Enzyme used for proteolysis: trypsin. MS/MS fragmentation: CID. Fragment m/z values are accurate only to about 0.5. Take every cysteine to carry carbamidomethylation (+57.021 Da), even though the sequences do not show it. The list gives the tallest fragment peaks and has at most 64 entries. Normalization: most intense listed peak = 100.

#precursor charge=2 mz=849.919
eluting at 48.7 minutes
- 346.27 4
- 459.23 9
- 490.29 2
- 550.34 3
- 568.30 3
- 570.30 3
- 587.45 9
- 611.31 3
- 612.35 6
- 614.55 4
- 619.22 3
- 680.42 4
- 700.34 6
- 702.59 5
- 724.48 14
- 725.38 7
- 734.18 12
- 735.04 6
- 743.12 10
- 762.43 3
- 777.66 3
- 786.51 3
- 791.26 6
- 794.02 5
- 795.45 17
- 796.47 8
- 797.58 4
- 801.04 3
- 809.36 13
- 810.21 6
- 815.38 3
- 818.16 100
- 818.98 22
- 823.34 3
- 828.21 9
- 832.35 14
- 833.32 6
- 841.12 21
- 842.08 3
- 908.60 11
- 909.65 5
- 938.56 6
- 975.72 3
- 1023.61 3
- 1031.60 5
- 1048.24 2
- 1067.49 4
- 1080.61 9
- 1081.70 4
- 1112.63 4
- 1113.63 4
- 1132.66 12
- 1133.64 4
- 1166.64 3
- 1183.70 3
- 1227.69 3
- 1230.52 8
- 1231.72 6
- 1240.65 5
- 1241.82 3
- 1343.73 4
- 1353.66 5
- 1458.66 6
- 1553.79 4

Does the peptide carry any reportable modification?
Yes, the peptide carries oxidation on M5.

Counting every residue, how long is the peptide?
Peptide length = 15 residues.

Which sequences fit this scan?
TLQEM[Oxidation]GDIAHQLGNR
Assignment confidence: firm

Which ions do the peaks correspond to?
346.27	y3
459.23	y4
587.45	y5
724.48	y6
795.45	y7
908.60	y8
1023.61	y9
1080.61	y10
1227.69	y11
743.12	y13++
619.22	b5
1112.63	b10
1240.65	b11
1353.66	b12
570.30	y5-NH3
734.18	y13-H2O++
841.12	precursor-H2O++
725.38	y6 13C
796.47	y7 13C
909.65	y8 13C
1081.70	y10 13C
1241.82	b11 13C

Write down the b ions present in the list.
b5, b10, b11 and b12.

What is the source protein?
Urease accessory protein UreE (ureE, A6QJD1), residues 87 to 101.

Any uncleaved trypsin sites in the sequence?
Count: 0.

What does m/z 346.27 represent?
m/z 346.27 is assigned as y3, that is, the last 3 residues (GNR), charge 1+.